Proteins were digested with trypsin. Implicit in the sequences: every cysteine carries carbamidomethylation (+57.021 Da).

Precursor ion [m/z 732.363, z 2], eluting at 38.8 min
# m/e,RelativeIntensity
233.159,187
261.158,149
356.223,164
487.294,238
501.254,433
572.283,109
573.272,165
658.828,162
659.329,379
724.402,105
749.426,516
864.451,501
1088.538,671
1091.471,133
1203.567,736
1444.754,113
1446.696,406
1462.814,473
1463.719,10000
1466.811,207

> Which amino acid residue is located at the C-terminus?
Arginine (R)

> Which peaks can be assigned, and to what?
mz,ion
261.158,b2
356.223,y3-NH3
487.294,y4
501.254,y8²⁺
658.828,y11²⁺
749.426,y6
864.451,y7
1088.538,y9
1091.471,b9
1203.567,y10
1463.719,precursor

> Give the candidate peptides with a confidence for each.
FLDSHDYVNVVR
Certainty: 99%